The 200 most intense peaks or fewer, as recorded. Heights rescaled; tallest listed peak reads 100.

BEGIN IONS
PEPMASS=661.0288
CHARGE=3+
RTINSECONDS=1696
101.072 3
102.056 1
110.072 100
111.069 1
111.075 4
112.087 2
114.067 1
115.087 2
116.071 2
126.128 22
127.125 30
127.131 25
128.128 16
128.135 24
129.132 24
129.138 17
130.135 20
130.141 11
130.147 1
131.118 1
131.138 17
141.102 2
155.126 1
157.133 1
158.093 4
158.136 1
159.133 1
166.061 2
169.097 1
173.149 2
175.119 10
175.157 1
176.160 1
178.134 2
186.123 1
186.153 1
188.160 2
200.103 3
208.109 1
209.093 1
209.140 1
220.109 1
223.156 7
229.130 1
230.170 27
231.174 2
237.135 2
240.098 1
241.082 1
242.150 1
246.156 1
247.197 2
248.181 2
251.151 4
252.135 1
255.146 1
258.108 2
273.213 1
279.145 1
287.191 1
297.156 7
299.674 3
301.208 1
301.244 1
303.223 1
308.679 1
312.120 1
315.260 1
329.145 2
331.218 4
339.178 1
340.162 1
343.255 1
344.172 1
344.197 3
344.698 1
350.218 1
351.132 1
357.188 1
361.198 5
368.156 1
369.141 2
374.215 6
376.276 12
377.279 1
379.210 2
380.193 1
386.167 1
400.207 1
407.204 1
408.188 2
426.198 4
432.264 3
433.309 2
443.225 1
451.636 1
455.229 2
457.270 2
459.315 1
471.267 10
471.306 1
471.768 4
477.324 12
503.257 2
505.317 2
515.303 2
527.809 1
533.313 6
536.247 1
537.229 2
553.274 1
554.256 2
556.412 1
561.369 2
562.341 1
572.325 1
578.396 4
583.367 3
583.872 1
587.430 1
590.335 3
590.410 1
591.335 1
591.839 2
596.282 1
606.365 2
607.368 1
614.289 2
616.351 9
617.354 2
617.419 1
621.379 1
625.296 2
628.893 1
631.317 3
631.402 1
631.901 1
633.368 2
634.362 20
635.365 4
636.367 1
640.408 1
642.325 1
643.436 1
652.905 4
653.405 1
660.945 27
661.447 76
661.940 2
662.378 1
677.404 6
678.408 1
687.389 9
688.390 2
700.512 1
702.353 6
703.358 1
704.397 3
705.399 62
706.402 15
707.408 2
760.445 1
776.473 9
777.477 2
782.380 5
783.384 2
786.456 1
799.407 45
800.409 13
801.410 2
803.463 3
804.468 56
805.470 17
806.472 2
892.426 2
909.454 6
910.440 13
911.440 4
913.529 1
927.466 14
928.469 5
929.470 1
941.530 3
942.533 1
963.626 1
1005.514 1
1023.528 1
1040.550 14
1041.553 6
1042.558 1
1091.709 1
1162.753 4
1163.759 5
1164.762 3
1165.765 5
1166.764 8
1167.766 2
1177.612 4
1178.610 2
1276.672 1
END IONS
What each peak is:
101.07: imm Q
102.06: imm E
110.07: imm H
111.08: imm H isotope
112.09: imm R-17
126.13: reporter ion
127.13: reporter ion
127.13: reporter ion
128.13: reporter ion
128.14: reporter ion
129.13: reporter ion
129.14: reporter ion
130.14: reporter ion
130.14: reporter ion
130.15: reporter ion
131.14: reporter ion
141.10: internal PA-28
158.09: y1-17
169.10: internal PA
175.12: y1
200.10: internal AQ
209.14: internal VH-28
223.16: internal HI-28
229.13: y2-17
230.17: intact tag
231.17: intact tag isotope
237.14: internal VH
240.10: internal QE-18
242.15: internal IQ
246.16: y2
251.15: internal HI
252.14: y4^2
258.11: internal QE
297.16: internal QPA
303.22: a1
329.15: internal AQE
331.22: b1
350.22: internal VHI
357.19: y3-17
368.16: internal QEQ-18
374.22: y3
379.21: internal HIQ
386.17: internal QEQ
400.21: y7^2
426.20: internal PAQE
432.26: b2
455.23: y8-18^2
471.27: b7^2
471.77: b7^2 isotope
503.26: y4
505.32: a3
515.30: b3-18
527.81: b8^2
533.31: b3
554.26: internal PAQEQ
591.84: b9^2
606.37: a4
607.37: a4 isotope
614.29: y5-17
616.35: b4-18
617.35: b4-18 isotope
625.30: internal PAQEQA
631.32: y5
634.36: b4
635.37: b4 isotope
636.37: b4 2nd isotope
677.40: a5
678.41: a5 isotope
687.39: b5-18
688.39: b5-18 isotope
702.35: y6
703.36: y6 isotope
705.40: b5
706.40: b5 isotope
707.41: b5 2nd isotope
776.47: a6
777.48: a6 isotope
782.38: y7-17
783.38: y7-17 isotope
786.46: b6-18
799.41: y7
800.41: y7 isotope
801.41: y7 2nd isotope
804.47: b6
805.47: b6 isotope
806.47: b6 2nd isotope
909.45: y8-18
910.44: y8-17
911.44: y8-17 isotope
913.53: a7
927.47: y8
928.47: y8 isotope
929.47: y8 2nd isotope
941.53: b7
942.53: b7 isotope
1023.53: y9-17
1040.55: y9
1041.55: y9 isotope
1042.56: y9 2nd isotope
1177.61: y10
1178.61: y10 isotope
1276.67: y11
Likeliest peptide: (+229.16)-TTTTAVHIQPAQEQAR (secure)
Formula: C81[13C]4H142N25[15N]O28
Calculated monoisotopic mass: 1980.0591 Da
Error: +2.7 ppm
Protein match: Titin (Ttn, A2ASS6)
Residues: 452-467
Neutral mass: 1980.065 Da
Order not fixed by the main ion series: none

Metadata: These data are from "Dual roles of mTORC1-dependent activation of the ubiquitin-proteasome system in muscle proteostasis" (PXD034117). The sample analysed here came from Mus musculus. Conditions of this sample: material: skeletal muscle. Digest: trypsin. Measurements were performed with Q Exactive HF as the instrument.